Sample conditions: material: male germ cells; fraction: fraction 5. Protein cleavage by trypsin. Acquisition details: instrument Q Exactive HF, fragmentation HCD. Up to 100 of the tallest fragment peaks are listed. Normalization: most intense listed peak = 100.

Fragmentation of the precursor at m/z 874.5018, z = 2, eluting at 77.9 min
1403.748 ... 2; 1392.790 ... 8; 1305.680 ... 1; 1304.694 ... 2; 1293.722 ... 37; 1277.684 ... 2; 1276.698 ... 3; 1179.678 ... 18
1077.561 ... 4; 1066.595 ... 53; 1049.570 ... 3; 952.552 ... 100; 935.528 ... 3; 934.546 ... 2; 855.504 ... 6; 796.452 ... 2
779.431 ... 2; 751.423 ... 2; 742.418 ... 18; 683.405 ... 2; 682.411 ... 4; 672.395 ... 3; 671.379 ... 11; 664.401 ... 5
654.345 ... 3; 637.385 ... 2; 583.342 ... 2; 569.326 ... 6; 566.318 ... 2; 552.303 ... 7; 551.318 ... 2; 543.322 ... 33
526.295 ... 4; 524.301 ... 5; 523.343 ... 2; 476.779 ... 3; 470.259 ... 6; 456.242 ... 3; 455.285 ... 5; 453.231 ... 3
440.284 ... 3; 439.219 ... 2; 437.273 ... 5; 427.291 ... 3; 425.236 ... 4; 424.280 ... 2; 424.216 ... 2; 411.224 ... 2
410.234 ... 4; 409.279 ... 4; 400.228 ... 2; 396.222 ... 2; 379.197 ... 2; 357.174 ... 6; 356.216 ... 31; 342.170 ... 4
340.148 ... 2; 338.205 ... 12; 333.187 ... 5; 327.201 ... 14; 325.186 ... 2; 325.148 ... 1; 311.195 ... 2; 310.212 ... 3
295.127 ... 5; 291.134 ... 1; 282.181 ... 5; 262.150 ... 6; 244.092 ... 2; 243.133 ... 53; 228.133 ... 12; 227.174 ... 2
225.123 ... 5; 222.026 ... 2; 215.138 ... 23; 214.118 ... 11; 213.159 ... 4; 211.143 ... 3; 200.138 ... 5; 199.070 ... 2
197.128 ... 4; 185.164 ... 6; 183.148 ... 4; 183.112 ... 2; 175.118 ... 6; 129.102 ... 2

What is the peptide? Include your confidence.
ELLVNLNPIAQPLASR, 0.99

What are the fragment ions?
175.118 (y1) | 183.148 (int PI-CO) | 185.164 (int LV-CO) | 200.138 (int NL-CO) | 211.143 (int PI) | 213.159 (int LV) | 214.118 (int VN) | 215.138 (a2) | 225.123 (b2-H2O) | 227.174 (int LL) | 228.133 (int NL) | 243.133 (b2) | 262.150 (y2) | 282.181 (int PIA) | 325.186 (int LNP) | 327.201 (int LVN) | 333.187 (y3) | 338.205 (b3-H2O) | 356.216 (b3) | 396.222 (int NPIA) | 427.291 (a4) | 437.273 (b4-H2O) | 440.284 (int LLVN) | 455.285 (b4) | 476.779 (y9²⁺) | 526.295 (y5-NH3) | 543.322 (y5) | 551.318 (b5-H2O) | 552.303 (b5-NH3) | 569.326 (b5) | 664.401 (b6-H2O) | 671.379 (y6) | 682.411 (b6) | 742.418 (y7) | 779.431 (b7-NH3) | 796.452 (b7) | 855.504 (y8) | 934.546 (y9-H2O) | 935.528 (y9-NH3) | 952.552 (y9) | 1049.570 (y10-NH3) | 1066.595 (y10) | 1179.678 (y11) | 1276.698 (y12-NH3) | 1293.722 (y12) | 1392.790 (y13)

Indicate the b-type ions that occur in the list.
b2, b3, b4, b5, b6 and b7.

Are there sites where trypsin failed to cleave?
None were missed.

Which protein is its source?
H/ACA ribonucleoprotein complex subunit 2 (Nhp2, Q9CRB2), residues 26 to 41.